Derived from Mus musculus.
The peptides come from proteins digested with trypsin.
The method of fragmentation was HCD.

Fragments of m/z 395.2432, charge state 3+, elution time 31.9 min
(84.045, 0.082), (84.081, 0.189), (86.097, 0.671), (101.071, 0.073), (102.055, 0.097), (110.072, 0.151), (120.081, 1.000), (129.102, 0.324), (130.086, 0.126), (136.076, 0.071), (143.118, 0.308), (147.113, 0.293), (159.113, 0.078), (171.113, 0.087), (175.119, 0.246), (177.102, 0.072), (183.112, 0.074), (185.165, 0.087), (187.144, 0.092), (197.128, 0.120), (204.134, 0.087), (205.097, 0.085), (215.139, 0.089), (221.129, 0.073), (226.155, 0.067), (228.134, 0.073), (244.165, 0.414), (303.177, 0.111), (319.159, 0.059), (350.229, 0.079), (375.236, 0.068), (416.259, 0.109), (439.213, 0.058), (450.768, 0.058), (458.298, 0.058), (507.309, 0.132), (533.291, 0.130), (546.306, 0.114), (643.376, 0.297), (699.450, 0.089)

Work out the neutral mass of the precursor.
Mass (neutral) 1182.708 Da, computed as (m/z − 1.00728) × 3.

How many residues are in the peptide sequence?
11 residues long.

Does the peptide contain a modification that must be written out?
No, none.

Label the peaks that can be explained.
84.081 Imm-K-NH3, 86.097 Imm-L/I, 143.118 a2, 171.113 b2, 175.119 y1, 350.229 y6++, 375.236 y3, 450.768 y8++, 507.309 y9++, 699.450 y6

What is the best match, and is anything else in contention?
AVLNSPVKTVR - 0.99

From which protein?
SEC24 homolog C, COPII coat complex component (Sec24c, G3X972), residues 860 to 870.